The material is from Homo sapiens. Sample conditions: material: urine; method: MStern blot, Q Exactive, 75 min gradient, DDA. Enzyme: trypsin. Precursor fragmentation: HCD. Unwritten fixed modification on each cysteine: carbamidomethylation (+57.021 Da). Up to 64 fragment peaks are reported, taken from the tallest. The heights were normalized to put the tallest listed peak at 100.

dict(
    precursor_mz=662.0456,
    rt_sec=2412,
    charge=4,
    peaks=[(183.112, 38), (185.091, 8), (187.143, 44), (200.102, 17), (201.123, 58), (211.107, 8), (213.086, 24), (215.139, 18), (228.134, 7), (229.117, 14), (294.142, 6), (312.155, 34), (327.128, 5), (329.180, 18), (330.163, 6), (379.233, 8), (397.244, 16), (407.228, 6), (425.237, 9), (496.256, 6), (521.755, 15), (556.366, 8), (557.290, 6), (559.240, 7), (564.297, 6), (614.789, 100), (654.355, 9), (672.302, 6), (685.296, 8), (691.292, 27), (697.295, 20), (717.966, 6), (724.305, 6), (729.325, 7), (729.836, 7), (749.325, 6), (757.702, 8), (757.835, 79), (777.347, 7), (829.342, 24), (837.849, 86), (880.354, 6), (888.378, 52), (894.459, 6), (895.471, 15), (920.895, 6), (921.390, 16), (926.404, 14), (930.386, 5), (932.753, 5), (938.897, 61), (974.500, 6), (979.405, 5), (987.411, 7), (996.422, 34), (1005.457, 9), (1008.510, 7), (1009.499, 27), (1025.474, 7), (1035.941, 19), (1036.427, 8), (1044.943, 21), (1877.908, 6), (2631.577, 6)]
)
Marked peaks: y7++ 521.755, y8++ +W 614.789, y9++ +D 672.302, y10++ +N 729.325, y11++ +G 757.835, y12++ +C 837.849, y13++ +T 888.378, y14++ +T 938.897, y16++ +PD 1044.943, b2+ +EV 229.117, b3+ +T 330.163, b5+ +IN 557.290, y6-NH3+ 926.404, y7-NH3+ 1025.474, y11-NH3++ 749.325, y12-NH3++ 829.342, y14-NH3++ 930.386, y15-H2O++ 987.411, y16-H2O++ 1035.941, y16-NH3++ 1036.427, b2-H2O+ 211.107, b3-H2O+ 312.155, b4-H2O+ 425.237, a2+ 201.123, internal PD-CO 185.091, internal TI-CO 187.143, internal PD 213.086, internal TI 215.139, internal IN 228.134, internal NPD 327.128, internal TIN 329.180
Matches:
* EVTINPDTTCGNDWVCEHRWR (confidence 99%)
PTMs: only the fixed ones
Chemical formula: C111H165N35O37S2
Precursor mass error: -0.5 ppm
Bonds covered: 11 of 20
Observed mass: 2644.153 Da
Order taken from the database: E1-V2, I4-N5, P6-D7, V15-R21